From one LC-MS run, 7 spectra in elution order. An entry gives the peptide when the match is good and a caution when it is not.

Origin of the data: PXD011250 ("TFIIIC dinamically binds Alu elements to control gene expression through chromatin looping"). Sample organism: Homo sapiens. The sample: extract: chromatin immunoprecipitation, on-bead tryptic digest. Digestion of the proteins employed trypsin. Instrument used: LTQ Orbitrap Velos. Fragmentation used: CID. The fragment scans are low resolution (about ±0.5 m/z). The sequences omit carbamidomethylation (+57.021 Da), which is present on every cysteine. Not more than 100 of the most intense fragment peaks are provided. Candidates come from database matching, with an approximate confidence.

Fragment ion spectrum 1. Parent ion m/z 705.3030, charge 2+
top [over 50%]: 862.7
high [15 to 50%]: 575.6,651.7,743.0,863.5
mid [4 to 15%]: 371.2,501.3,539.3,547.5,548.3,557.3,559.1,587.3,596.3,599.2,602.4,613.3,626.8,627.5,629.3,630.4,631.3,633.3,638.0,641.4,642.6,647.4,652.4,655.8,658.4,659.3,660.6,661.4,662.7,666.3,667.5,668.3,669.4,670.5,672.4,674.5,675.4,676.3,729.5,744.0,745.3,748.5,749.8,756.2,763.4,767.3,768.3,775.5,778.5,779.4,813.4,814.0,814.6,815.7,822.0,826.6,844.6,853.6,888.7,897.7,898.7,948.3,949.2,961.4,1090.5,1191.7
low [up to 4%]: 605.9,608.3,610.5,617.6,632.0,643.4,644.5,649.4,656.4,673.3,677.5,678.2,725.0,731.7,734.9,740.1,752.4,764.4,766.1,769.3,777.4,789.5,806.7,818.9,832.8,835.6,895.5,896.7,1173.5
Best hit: SN[+0.9840]TAGSQSQVETEA (confidence 65%); or SNTAGSQ[+0.9840]SQVETEA (confidence 10%)
These differ only in where the modification sits.
Interpreted peaks (first sequence):
862.7	b9+
1090.5	b11+
961.4	b10+
658.4	y6-H2O+
763.4	y7+
1191.7	b12+
745.3	y7-H2O+
629.3	b7-H2O+
501.3	b6-H2O+
647.4	b7+
1173.5	b12-H2O+
764.4	y7+ isotope

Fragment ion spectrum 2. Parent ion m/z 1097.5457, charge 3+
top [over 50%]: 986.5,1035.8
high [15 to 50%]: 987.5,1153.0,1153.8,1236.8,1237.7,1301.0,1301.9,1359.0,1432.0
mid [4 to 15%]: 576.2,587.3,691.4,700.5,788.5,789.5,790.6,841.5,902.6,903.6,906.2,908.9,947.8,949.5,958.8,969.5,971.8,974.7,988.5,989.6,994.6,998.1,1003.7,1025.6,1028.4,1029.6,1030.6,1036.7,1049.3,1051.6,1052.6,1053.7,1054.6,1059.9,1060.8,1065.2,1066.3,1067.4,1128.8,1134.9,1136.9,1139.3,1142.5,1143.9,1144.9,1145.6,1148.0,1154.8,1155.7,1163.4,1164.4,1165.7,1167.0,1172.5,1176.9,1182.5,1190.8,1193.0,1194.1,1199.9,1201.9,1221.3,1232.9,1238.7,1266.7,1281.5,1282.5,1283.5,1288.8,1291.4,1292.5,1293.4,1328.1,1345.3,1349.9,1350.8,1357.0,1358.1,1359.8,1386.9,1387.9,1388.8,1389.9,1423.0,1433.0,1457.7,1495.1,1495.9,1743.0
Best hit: ADNKFN[+0.9840]KEQQNAFYEILHLPNLTEEQR (confidence 25%); or ADNKFNKEQQN[+0.9840]AFYEILHLPNLTEEQR (confidence 20%); or ADNKFNKEQQNAFYEILHLPN[+0.9840]LTEEQR (confidence 15%); or ADNKFNKEQQNAFYEILHLPNLTEEQ[+0.9840]R (confidence 5%)
These differ only in where the modification sits.
Interpreted peaks (first sequence):
986.5	y8+
1035.8	y25+++
1301.0	y21++
987.5	y8+ isotope
1236.8	y10+ or y20++
1153.0	b19++
1432.0	y23++
1358.1	y22++
691.4	b6+
1349.9	y11+
576.2	b5+
1350.8	y11+ isotope

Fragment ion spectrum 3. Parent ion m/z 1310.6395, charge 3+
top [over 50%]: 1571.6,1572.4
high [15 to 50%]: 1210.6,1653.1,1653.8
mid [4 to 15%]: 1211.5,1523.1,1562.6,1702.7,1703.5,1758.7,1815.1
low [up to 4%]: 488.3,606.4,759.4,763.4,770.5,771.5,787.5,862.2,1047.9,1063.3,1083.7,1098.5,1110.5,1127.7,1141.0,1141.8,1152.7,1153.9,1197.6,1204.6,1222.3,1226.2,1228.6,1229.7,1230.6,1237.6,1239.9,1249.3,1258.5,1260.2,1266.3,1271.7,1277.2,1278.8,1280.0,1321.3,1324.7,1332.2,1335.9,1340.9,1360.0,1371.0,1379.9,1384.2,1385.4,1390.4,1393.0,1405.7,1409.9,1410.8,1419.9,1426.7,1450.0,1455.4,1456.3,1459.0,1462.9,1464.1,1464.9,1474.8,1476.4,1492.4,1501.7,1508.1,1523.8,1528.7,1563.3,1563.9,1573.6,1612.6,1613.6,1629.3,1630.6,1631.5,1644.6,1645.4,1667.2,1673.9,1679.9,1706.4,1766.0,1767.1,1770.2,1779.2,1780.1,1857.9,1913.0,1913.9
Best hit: EGLPQVYPPYLN[+0.9840]YLRPDSEASQSPQYSFESLPQK picked at isotope +1 (confidence 85%)
Theoretical neutral mass: 3927.8843 Da
Intensity explained: 41%
Interpreted peaks:
1571.6	y27++
1210.6	y31+++
1653.1	y28++
606.4	b6-H2O+
1913.9	y17+ isotope
1063.3	y19++
1410.8	y12+
1152.7	b20++
787.5	b7+
1767.1	y30++
1913.0	y17+
1474.8	y25++

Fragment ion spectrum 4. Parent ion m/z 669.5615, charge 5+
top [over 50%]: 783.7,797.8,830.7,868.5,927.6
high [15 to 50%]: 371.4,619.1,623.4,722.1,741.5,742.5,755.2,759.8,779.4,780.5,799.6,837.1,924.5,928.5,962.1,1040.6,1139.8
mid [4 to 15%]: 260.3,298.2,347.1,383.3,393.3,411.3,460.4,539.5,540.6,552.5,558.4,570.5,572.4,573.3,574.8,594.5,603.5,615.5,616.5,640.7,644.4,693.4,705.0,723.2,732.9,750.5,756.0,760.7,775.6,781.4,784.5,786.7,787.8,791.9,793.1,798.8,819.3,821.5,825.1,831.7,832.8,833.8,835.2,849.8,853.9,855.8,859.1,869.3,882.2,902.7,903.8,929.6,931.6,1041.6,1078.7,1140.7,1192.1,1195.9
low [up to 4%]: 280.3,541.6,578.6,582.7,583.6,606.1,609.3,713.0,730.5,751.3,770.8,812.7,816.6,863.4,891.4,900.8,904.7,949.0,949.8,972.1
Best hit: VLLSLEHGLWAPNLHFHSPNPEIPALLDGR picked at isotope +1 (confidence 50%)
Interpreted peaks:
868.5	b23+++
830.7	b22+++
741.5	y7+
371.4	y7++
924.5	b25+++
755.2	b20+++
742.5	y7+ isotope
962.1	b26+++
298.2	a3+
573.3	y5+
460.4	y4+
347.1	y3+
644.4	y6+

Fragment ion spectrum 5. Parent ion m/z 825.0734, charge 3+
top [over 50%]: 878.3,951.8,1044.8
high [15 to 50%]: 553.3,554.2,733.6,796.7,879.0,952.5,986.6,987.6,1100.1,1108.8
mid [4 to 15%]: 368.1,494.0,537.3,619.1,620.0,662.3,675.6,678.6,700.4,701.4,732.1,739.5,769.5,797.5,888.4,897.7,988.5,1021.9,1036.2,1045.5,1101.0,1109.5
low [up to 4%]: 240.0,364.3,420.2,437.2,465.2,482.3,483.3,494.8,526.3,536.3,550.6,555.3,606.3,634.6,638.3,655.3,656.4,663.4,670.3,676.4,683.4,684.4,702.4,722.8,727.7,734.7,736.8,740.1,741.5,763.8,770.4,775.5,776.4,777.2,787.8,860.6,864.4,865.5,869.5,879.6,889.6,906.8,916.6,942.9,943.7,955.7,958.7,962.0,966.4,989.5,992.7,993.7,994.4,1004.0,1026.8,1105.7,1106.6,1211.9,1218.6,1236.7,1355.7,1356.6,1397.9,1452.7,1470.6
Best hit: EQQNAFYEILHLPN[+0.9840]LTEEQR (confidence 80%)
Interpreted peaks:
951.8	y15++
1044.8	y17++
878.3	y14++
987.6	y8+ or y16++
796.7	y13++
1108.8	y18++
554.2	b5-NH3+
733.6	y18-H2O+++
553.3	b5-H2O+
619.1	b10++ or y10++
732.1	y12++
739.5	y18+++
675.6	y11++
701.4	b6-NH3+
662.3	y5+
368.1	b3-H2O+
700.4	b6-H2O+
555.3	b5-NH3+ isotope
775.5	y6+
702.4	b6-NH3+ isotope
864.4	b7-NH3+
482.3	b4-H2O+
663.4	y5+ isotope

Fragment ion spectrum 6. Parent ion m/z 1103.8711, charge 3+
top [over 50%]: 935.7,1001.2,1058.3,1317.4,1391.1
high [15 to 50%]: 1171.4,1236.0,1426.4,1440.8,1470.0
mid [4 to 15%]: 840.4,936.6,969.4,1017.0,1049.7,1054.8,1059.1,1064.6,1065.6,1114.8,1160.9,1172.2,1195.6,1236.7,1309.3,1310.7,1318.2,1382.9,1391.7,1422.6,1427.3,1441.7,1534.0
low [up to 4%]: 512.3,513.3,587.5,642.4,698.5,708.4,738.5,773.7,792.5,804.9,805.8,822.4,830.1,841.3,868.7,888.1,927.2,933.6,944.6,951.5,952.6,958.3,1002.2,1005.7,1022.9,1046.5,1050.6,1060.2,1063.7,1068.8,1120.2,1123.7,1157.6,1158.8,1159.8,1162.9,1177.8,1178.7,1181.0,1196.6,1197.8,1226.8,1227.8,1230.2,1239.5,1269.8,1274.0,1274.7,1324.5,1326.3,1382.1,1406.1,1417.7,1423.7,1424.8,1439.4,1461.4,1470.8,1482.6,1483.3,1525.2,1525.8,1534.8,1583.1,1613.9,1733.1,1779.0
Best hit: DQQSAFYEILNMPNLNEEQRN[-17.0265]GFIQSLK (confidence 30%); or DQQSAFYEILNMPNLNEEQ[-17.0265]RNGFIQSLK (confidence 20%); or DQQSAFYEILNMPNLN[-17.0265]EEQRNGFIQSLK (confidence 15%)
These differ only in where the modification sits.
Interpreted peaks (first sequence):
935.7	y16++
1058.3	y18++
1391.1	y23++
1317.4	y22++
1001.2	y17++
1236.0	y21++
1171.4	y20++
1470.0	y25++
1426.4	y24++
1440.8	b12+
1534.0	y26++
1195.6	b10+
1441.7	b12+ isotope
1114.8	y19++
969.4	b8+
1422.6	b12-H2O+
840.4	b7+
1064.6	b9-H2O+
1196.6	b10+ isotope
830.1	y14++
822.4	b7-H2O+
512.3	b5-H2O+
841.3	b7+ isotope

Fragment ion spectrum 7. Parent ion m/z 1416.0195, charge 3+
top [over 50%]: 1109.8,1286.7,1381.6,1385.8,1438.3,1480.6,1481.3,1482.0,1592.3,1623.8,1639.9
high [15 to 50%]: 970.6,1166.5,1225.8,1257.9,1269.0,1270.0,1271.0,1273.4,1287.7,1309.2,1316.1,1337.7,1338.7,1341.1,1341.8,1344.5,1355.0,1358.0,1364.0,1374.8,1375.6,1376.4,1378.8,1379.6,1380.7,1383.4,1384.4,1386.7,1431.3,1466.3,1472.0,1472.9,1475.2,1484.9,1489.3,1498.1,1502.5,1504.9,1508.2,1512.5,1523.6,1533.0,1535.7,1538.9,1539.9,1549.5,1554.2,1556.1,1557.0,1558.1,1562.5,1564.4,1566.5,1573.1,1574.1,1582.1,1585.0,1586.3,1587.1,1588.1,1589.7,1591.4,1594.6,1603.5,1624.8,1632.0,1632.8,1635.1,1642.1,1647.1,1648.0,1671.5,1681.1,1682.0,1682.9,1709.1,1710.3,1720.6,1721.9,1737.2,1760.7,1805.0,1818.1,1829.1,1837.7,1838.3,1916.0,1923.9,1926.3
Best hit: VTDADAPNTPAWEAVYTILNDDGGQFVVTTNPVNN[+0.9840]DGILK (confidence 40%); or VTDADAPNTPAWEAVYTILNDDGGQFVVTTNPVN[+0.9840]NDGILK (confidence 40%); or VTDADAPNTPAWEAVYTILNDDGGQFVVTTN[+0.9840]PVNNDGILK (confidence 5%)
These differ only in where the modification sits.
Interpreted peaks (first sequence):
1286.7	y12+
1480.6	b28++
1385.8	y13+
1381.6	b26++
1109.8	y21++
1538.9	b15+
1837.7	y34++
970.6	y9+
1355.0	y25++
1287.7	y12+ isotope
1484.9	y14+
1386.7	y13+ isotope
1273.4	y24++
1431.3	b27++
1539.9	b15+ isotope
1632.0	y15+
1582.1	b30++
1916.0	b18+
1166.5	y22++
1737.2	b33++